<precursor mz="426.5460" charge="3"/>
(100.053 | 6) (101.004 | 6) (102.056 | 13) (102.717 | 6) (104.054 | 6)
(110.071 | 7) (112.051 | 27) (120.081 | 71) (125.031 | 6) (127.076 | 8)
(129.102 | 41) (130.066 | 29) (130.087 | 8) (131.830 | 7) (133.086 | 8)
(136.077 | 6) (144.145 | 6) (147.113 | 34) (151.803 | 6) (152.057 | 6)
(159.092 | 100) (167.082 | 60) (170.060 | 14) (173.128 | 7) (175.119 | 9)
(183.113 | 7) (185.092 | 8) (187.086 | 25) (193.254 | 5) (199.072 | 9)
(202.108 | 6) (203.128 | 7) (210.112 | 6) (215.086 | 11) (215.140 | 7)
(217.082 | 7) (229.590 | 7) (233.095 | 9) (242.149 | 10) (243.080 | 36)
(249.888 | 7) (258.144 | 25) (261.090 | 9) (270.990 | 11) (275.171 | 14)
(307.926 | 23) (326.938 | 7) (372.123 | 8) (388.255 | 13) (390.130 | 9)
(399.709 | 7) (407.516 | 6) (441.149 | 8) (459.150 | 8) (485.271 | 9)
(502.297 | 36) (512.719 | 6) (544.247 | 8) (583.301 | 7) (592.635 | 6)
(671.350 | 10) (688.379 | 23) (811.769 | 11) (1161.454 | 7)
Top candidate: EMESIWNLQK 0.99
Theoretical neutral mass: 1276.6122 Da; Precursor mass error: +3.1 ppm; Share of listed intensity explained: 44%; Organism: Homo sapiens; Neutral mass: 1276.616 Da
What each peak is: a1+ (102.056) | imm. M (104.054) | y1-H2O+ (129.102) | y1-NH3+ (130.087) | y1+ (147.113) | imm. W (159.092) | a2+ (233.095) | b2-H2O+ (243.080) | y2-NH3+ (258.144) | b2+ (261.090) | y2+ (275.171) | b3-H2O+ (372.123) | y3+ (388.255) | b3+ (390.130) | b4-H2O+ (459.150) | y4-NH3+ (485.271) | y4+ (502.297) | y5-NH3+ (671.350) | y5+ (688.379)

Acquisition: The biological source of the sample is Homo sapiens. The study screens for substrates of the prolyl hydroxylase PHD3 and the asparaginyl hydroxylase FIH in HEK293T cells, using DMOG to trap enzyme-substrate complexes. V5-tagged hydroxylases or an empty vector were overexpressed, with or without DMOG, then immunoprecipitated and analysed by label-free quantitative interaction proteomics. Conditions of this sample: strain: HEK293T; medium: DMEM with 10% fetal calf serum and 2 mM glutamine; method: Q Exactive, HCD, label-free. The enzyme used for digestion was trypsin. How were the ions fragmented? By HCD.